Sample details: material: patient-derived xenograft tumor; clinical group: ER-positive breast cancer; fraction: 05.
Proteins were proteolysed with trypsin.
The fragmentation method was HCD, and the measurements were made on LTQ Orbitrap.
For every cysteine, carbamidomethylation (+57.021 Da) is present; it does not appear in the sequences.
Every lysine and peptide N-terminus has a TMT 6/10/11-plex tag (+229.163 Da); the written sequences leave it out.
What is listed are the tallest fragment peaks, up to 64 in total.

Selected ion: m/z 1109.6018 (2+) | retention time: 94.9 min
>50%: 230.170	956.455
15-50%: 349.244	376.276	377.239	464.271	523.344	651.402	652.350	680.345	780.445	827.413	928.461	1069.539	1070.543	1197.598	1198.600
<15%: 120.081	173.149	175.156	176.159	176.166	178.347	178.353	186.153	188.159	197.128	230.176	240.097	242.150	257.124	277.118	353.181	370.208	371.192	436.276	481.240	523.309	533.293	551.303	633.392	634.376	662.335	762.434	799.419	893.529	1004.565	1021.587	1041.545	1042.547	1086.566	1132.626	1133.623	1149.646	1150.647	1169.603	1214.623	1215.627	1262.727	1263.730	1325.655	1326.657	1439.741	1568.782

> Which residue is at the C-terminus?
K, lysine.

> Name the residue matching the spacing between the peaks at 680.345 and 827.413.
The interval measures 147.068 and matches phenylalanine (F), residue mass 147.068.

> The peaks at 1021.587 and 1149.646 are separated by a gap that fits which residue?
A gap of 128.059 fits glutamine (Q), residue mass 128.059.

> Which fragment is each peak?
tag ion: 230.170
b6: 956.455
b4: 680.345
y1: 376.276
b5: 827.413
y2: 523.344
b1: 377.239
a4: 652.350
b7 iso1: 1070.543
b7: 1069.539
y3: 651.402
a6: 928.461
b8 iso1: 1198.600
b2: 464.271
y4: 780.445
a1: 349.244
b8: 1197.598
b3: 551.303
a5: 799.419
b9 iso1: 1326.657
y5: 893.529
b9: 1325.655
y3-NH3: 634.376
a3: 523.309
internal-ELQ-H2O: 353.181
internal-EF: 277.118
internal-LQ: 242.150
a2: 436.276
y6: 1021.587
internal-LQQ: 370.208
internal-ELQ: 371.192
imm. F: 120.081
b4-H2O: 662.335
y6-NH3: 1004.565
a7 iso1: 1042.547
y7 iso1: 1150.647
y7: 1149.646
internal-QQ: 257.124
a7: 1041.545
b3-H2O: 533.293
y7-NH3 iso1: 1133.623
y4-H2O: 762.434
y7-NH3: 1132.626
a8: 1169.603
y3-H2O: 633.392
y8: 1262.727

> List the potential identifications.
FSSEFELQQLEQFK
Conf.: high
Lower-ranked matches: none in contention

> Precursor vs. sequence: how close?
The theoretical value, m/z 1109.5934, yields a relative error of +7.5 ppm.

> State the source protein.
Aminopeptidase N (Anpep, P97449, Mus musculus), residues 908 to 921.

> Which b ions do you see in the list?
b1, b2, b3, b4, b5, b6, b7, b8 and b9.

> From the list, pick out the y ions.
y1, y2, y3, y4, y5, y6, y7 and y8.